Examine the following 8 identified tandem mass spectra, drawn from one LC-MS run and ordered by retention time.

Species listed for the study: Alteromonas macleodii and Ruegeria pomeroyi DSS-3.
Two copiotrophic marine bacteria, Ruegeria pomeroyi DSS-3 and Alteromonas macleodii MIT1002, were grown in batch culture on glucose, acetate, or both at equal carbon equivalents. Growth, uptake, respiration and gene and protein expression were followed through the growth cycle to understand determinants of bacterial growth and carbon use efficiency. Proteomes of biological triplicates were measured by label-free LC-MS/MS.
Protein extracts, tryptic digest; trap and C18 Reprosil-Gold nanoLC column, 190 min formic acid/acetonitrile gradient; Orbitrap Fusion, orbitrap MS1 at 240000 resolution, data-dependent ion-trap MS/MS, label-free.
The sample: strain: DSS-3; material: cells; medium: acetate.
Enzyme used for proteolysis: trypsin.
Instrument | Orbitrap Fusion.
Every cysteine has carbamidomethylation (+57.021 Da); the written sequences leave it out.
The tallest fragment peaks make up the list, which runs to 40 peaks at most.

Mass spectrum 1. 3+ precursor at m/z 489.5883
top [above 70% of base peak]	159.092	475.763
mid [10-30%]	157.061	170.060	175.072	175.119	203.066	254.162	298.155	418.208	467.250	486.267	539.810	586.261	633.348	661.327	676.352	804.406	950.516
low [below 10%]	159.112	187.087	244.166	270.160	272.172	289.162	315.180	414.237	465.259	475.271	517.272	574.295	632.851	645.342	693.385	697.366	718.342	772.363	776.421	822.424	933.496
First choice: SDWKPRPNPGGQK
Estimated confidence: good, 90%
Other possibilities: none
Cleavages seen: 5 of 12; Taxon: Ruegeria pomeroyi
Fragment assignments:
  159.092 Imm-W
  175.072 a2
  203.066 b2
  254.162 internal PR
  315.180 internal WK
  465.259 internal PRPN
  467.250 y9-NH3++
  475.763 y9++
  486.267 y5
  539.810 y10++
  632.851 y11++
  633.348 y11++ iso1
  697.366 y7
  933.496 y9-NH3
  950.516 y9

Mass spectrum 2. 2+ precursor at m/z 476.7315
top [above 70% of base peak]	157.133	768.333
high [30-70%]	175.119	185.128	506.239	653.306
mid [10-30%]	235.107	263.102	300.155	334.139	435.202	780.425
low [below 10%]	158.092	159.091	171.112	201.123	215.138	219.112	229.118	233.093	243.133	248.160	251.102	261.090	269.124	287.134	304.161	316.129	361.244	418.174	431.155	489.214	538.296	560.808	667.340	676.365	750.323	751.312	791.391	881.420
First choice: ALDFAMER
Estimated confidence: firm, 99%
Other possibilities: none
Cleavages seen: 7 of 7; Taxon: Ruegeria pomeroyi
Fragment assignments:
  157.133 a2
  158.092 y1-NH3
  175.119 y1
  185.128 b2
  201.123 internal LD-CO
  219.112 internal FA
  229.118 internal LD
  233.093 internal ME-CO
  235.107 internal DF-CO
  261.090 internal ME
  263.102 internal DF
  287.134 y2-NH3
  300.155 b3
  304.161 y2
  334.139 internal DFA
  418.174 y3-NH3
  435.202 y3
  489.214 y4-NH3
  506.239 y4
  653.306 y5
  750.323 y6-H2O
  751.312 y6-NH3
  768.333 y6
  881.420 y7

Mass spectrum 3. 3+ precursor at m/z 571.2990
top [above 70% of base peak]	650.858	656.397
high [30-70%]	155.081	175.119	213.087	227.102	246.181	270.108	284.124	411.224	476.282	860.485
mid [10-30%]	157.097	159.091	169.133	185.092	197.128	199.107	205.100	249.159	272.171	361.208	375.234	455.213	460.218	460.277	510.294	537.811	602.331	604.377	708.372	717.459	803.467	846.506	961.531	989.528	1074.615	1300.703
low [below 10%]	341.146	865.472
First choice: AAGPDPELDELKTSIR
Estimated confidence: firm, 99%
Other possibilities: none
Cleavages seen: 11 of 15; Taxon: Ruegeria pomeroyi
Fragment assignments:
  175.119 y1
  270.108 internal GPD
  341.146 internal AGPD
  375.234 y3
  455.213 internal DPEL
  476.282 y4
  537.811 y9++
  602.331 y10++
  604.377 y5
  650.858 y11++
  708.372 y12++
  717.459 y6
  846.506 y7
  961.531 y8
  1074.615 y9
  1300.703 y11

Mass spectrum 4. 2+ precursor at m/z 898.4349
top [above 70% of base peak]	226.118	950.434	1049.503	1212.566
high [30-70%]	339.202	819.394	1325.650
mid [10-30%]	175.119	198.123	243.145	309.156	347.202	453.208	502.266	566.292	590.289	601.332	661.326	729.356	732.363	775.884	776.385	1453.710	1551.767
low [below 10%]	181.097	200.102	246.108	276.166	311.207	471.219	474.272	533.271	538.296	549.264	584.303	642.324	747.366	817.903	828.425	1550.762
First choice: SGTPQLYVMSAAGGEATR
Estimated confidence: firm, 99%
Other possibilities: none
Cleavages seen: 14 of 17; Taxon: Ruegeria pomeroyi
Fragment assignments:
  175.119 y1
  198.123 internal PQ-CO
  200.102 internal AAG
  226.118 internal PQ
  246.108 b3
  276.166 y2
  339.202 internal PQL
  347.202 y3
  453.208 b5-H2O
  471.219 b5
  502.266 internal PQLY
  533.271 y5
  566.292 b6-H2O
  584.303 b6
  590.289 y6
  601.332 internal PQLYV
  661.326 y7
  729.356 b7-H2O
  732.363 y8
  747.366 b7
  775.884 y15++
  776.385 y15++ iso1
  817.903 y16-NH3++
  819.394 y9
  828.425 b8-H2O
  950.434 y10
  1049.503 y11
  1212.566 y12
  1325.650 y13
  1453.710 y14
  1550.762 y15
  1551.767 y15 iso1

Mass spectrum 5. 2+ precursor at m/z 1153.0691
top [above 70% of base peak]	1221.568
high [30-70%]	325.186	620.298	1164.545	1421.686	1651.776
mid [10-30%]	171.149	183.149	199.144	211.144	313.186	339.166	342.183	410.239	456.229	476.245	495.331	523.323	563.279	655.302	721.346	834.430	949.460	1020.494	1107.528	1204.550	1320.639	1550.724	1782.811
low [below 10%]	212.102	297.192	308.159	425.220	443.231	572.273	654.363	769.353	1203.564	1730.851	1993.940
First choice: VVNPIMTETVGGSADLTGSNNTK
Estimated confidence: firm, 99%
Other possibilities: none
Cleavages seen: 18 of 22; Taxon: Ruegeria pomeroyi
Fragment assignments:
  171.149 a2
  183.149 internal PI-CO
  199.144 b2
  211.144 internal PI
  212.102 internal NP
  313.186 b3
  325.186 internal NPI
  342.183 internal PIM
  410.239 b4
  443.231 internal PIMT
  456.229 internal NPIM
  476.245 y4
  495.331 a5
  523.323 b5
  563.279 y5
  572.273 internal PIMTE
  620.298 y6
  654.363 b6
  721.346 y7
  834.430 y8
  949.460 y9
  1020.494 y10
  1107.528 y11
  1164.545 y12
  1203.564 y13-H2O
  1204.550 y13-NH3
  1221.568 y13
  1320.639 y14
  1421.686 y15
  1550.724 y16
  1651.776 y17
  1782.811 y18

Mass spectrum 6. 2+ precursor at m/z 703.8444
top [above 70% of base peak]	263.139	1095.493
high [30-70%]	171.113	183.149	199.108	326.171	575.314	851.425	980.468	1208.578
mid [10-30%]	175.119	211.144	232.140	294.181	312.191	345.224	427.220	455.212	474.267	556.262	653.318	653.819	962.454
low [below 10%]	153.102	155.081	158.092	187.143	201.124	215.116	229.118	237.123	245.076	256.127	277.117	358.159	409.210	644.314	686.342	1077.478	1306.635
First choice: TPLDEFETEIGR
Estimated confidence: firm, 99%
Other possibilities: none
Cleavages seen: 10 of 11; Taxon: Ruegeria pomeroyi
Fragment assignments:
  158.092 y1-NH3
  171.113 a2
  175.119 y1
  183.149 internal PL-CO
  199.108 b2
  201.124 internal LD-CO
  211.144 internal PL
  215.116 y2-NH3
  229.118 internal LD
  232.140 y2
  245.076 internal DE
  277.117 internal EF
  294.181 b3-H2O
  312.191 b3
  326.171 internal PLD
  345.224 y3
  358.159 internal LDE
  409.210 b4-H2O
  427.220 b4
  455.212 internal PLDE
  474.267 y4
  556.262 b5
  575.314 y5
  644.314 y11-H2O++
  653.318 y11++
  653.819 y11++ iso1
  686.342 y6-H2O
  851.425 y7
  962.454 y8-H2O
  980.468 y8
  1077.478 y9-H2O
  1095.493 y9
  1208.578 y10

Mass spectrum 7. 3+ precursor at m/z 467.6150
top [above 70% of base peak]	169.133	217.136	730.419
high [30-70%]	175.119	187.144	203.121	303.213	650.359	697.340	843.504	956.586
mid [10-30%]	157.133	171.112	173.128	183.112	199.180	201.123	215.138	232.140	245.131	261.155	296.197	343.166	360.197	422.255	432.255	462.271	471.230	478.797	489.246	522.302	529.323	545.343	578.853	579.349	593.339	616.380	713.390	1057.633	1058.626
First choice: IMVTLLNALEKR
Estimated confidence: firm, 99%
Other possibilities: none
Cleavages seen: 10 of 11; Taxon: Ruegeria pomeroyi
Fragment assignments:
  173.128 internal VT-CO
  175.119 y1
  183.112 internal VT-H2O
  187.144 internal TL-CO
  201.123 internal VT
  215.138 internal TL
  217.136 a2
  245.131 b2
  303.213 y2
  422.255 y7++
  432.255 y3
  478.797 y8++
  529.323 y9++
  545.343 y4
  578.853 y10++
  579.349 y10++ iso1
  616.380 y5
  713.390 y6-NH3
  730.419 y6
  843.504 y7
  956.586 y8
  1057.633 y9

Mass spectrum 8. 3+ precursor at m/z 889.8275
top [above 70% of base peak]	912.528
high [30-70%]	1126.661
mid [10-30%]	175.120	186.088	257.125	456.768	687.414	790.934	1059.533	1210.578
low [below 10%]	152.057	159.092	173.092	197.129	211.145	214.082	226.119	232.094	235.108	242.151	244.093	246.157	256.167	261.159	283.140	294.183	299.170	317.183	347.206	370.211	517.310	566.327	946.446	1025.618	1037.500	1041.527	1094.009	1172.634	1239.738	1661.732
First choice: SSGLGGTASDLLLAGQITLPQGLGLTAR
Estimated confidence: good, 90%
Other possibilities: none
Cleavages seen: 13 of 27; Taxon: Ruegeria pomeroyi
Fragment assignments:
  173.092 internal TA
  175.120 y1
  186.088 internal GQ
  211.145 internal LP
  214.082 b3-H2O
  226.119 internal PQ
  232.094 b3
  242.151 internal QI
  246.157 y2
  257.125 internal AGQ
  283.140 internal PQG
  299.170 internal GQI
  347.206 y3
  370.211 internal LAGQ
  456.768 y9++
  517.310 y5
  566.327 internal PQGLGL
  687.414 y7
  912.528 y9
  946.446 b11
  1025.618 y10
  1041.527 b12-H2O
  1059.533 b12
  1126.661 y11
  1172.634 b13
  1239.738 y12